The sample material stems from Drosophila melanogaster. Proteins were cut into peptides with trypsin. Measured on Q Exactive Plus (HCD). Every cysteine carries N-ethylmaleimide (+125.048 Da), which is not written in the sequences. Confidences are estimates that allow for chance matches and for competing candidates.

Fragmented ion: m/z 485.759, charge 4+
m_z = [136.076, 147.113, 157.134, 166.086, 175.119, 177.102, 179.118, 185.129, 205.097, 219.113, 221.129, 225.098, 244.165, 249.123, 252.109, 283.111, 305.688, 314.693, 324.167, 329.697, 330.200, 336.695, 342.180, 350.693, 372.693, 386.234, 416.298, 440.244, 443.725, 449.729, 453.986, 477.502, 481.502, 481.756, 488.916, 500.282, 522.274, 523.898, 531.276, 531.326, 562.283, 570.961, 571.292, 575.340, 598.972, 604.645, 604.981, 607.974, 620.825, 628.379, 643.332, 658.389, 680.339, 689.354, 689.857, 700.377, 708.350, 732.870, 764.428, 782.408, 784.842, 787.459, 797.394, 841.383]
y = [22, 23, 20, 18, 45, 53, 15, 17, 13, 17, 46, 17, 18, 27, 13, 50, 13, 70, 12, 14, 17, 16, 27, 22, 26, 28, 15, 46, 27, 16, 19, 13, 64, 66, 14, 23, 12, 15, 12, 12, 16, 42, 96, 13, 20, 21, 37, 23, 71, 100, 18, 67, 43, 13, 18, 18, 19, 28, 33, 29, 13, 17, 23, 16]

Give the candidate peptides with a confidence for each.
{"KTFVSHVFDNHPDRLK": "high"}

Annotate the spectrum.
ion	m/z
y1	147.113
y3	416.298
y4	531.326
y5	628.379
y5^2+	314.693
y7^2+	440.244
y9^2+	571.292
y10^2+	620.825
y11^2+	689.354
y12^2+	732.870
y12^3+	488.916
y13^2+	782.408
y14^3+	570.961
y15^3+	604.645
b6	700.377
b6^2+	350.693
b9^2+	531.276
y5-18^2+	305.688
y9-18^2+	562.283
b6-17^2+	342.180
b9-18^2+	522.274
prec-17^4+	481.502
internal-TF-28	221.129
internal-SH	225.098
internal-TF	249.123
internal-NH	252.109
internal-VSH	324.167
prec-17^4+ isotope	481.756
y15^3+ isotope	604.981
y11^2+ isotope	689.857

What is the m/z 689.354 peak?
m/z 689.354, ion y11^2+, the last 11 residues (HVFDNHPDRLK), charge 2+.

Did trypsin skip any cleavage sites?
2: after K1 and R14.

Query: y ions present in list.
y1, y3, y4, y5, y7, y9, y10, y11, y12, y13, y14 and y15.